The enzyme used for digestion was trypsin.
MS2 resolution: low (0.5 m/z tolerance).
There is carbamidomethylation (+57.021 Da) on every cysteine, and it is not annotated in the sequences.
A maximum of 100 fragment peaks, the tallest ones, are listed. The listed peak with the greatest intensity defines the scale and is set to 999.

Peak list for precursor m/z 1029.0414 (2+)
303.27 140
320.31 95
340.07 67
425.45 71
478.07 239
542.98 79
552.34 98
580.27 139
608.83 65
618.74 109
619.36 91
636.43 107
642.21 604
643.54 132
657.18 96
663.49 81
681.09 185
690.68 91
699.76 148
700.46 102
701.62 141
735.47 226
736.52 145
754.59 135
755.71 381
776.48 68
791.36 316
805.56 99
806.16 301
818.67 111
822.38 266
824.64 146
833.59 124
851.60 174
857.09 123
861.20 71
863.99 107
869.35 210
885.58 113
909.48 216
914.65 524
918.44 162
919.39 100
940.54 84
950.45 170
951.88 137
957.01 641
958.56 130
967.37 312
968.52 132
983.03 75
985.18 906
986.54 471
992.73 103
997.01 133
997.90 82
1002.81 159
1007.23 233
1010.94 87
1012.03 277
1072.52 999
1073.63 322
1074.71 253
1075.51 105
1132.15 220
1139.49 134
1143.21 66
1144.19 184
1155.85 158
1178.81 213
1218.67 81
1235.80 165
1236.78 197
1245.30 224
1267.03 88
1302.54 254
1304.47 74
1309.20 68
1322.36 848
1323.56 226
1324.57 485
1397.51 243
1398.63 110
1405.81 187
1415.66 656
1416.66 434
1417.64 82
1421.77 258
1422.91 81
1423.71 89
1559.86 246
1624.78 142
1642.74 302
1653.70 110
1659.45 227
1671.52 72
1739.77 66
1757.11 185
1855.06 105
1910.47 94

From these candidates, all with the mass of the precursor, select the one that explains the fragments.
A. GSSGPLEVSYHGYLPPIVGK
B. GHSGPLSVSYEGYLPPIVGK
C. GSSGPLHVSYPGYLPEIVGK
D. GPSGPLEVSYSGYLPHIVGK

Selected: C, GSSGPLHVSYPGYLPEIVGK.

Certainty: 99%
Fragment assignments:
1072.52 → y10
985.18 → b10
1322.36 → y12
1415.66 → b14
957.01 → y18^2
642.21 → y6
1416.66 → b14 iso1
755.71 → y7
1073.63 → y10 iso1
967.37 → b10-H2O
822.38 → b9
1421.77 → y13
1302.54 → b13
1397.51 → b14-H2O
735.47 → b8
1323.56 → y12 iso1
1235.80 → y11
918.44 → y8
303.27 → y3
1139.49 → b12
968.52 → b10-H2O iso1
958.56 → y9-NH3
1398.63 → b14-H2O iso1
636.43 → b7
919.39 → y8 iso1
1218.67 → y11-NH3
1422.91 → y13 iso1
1304.47 → y12-H2O